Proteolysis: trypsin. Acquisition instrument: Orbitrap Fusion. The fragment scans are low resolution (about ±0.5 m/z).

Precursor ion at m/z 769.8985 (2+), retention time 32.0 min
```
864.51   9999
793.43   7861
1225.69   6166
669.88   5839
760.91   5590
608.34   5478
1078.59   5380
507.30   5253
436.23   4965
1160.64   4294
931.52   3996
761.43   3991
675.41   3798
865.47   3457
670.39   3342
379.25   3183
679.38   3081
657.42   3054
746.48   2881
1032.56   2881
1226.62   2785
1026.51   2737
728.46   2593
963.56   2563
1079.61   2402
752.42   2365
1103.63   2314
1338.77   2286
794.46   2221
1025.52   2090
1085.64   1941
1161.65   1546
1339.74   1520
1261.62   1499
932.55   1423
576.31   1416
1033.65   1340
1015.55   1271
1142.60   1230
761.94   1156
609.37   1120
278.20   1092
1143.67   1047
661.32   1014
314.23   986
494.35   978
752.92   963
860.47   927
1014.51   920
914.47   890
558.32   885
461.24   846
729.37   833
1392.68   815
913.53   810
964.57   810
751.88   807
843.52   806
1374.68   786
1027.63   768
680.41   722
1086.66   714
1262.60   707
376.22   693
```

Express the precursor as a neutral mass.
(m/z − 1.00728) × 2 = 1537.782 Da.

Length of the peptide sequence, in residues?
Residues: 15.

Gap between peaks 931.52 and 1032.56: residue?
The separation is 101.04, consistent with threonine (T) at residue mass 101.05.

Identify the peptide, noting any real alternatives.
TVIFDVANATAGTMK
Confidence in the match: 99%

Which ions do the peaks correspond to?
278.20 y2
314.23 b3
379.25 y3
436.23 y4
461.24 b4
507.30 y5
558.32 b5-H2O
576.31 b5
608.34 y6
609.37 y6 iso1
657.42 b6-H2O
669.88 y13(2+)
675.41 b6
679.38 y7
680.41 y7 iso1
728.46 b7-H2O
729.37 b7-H2O iso1
746.48 b7
760.91 parent-H2O(2+)
793.43 y8
794.46 y8 iso1
843.52 b8-NH3
860.47 b8
864.51 y9
865.47 y9 iso1
913.53 b9-H2O
914.47 b9-NH3
931.52 b9
932.55 b9 iso1
963.56 y10
964.57 y10 iso1
1014.51 b10-H2O
1015.55 b10-NH3
1032.56 b10
1033.65 b10 iso1
1078.59 y11
1079.61 y11 iso1
1085.64 b11-H2O
1103.63 b11
1142.60 b12-H2O
1143.67 b12-H2O iso1
1160.64 b12
1161.65 b12 iso1
1225.69 y12
1226.62 y12 iso1
1261.62 b13
1262.60 b13 iso1
1338.77 y13
1339.74 y13 iso1
1374.68 b14-H2O
1392.68 b14

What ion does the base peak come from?
The peak at m/z 864.51 is the ion y9, which here means the last 9 residues (ANATAGTMK), charge 1+.